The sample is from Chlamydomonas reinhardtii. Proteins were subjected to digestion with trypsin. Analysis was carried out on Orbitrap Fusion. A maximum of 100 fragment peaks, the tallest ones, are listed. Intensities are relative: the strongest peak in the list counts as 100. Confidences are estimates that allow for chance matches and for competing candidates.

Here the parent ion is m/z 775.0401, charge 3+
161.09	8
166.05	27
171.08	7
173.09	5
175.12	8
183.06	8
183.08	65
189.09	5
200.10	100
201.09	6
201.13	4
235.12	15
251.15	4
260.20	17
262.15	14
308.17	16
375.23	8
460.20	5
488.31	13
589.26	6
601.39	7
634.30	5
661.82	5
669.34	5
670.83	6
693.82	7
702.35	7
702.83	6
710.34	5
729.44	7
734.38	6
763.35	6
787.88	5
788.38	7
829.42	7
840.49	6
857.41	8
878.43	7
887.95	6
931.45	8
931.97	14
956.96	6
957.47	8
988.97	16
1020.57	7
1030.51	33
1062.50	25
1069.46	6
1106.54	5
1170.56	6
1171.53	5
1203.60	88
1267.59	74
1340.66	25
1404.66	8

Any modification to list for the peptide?
Yes, oxidation on M20.

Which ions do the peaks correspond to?
175.12: y1 +R; 669.34: y5; 1267.59: y11; 634.30: y11^2; 1404.66: y12 +H; 702.83: y12^2; 787.88: y14^2 +GI; 887.95: y16^2 +TV; 931.45: y17^2 +S; 988.97: y18^2 +D; 1062.50: y19^2 +F; 200.10: b2 +AQ; 734.38: y6-CH4SO; 1106.54: y10-CH4SO; 1203.60: y11-CH4SO; 1340.66: y12-CH4SO; 670.83: y12-CH4SO^2; 693.82: y12-H2O^2; 1030.51: y19-CH4SO^2; 183.08: b2-NH3; 161.09: internal ST-CO; 171.08: internal ST-H2O; 173.09: internal TA; 189.09: internal ST; 201.09: internal AE; 235.12: internal HP; 251.15: internal IH; 308.17: internal GIH

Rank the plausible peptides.
AQFDSTVGIHPTAAEEFVTM(+15.99)R
Confidence: very strong, 99%
Alternative assignments: none

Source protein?
glutathione-disulfide reductase (CHLRE_06g262100v5, A0A2K3DMT3), residues 459 to 479.

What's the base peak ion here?
It is b2 at m/z 200.10: the first 2 residues (AQ), charge 1+.

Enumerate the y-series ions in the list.
y1, y5, y11, y12, y14, y16, y17, y18 and y19.

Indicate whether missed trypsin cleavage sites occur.
No, none.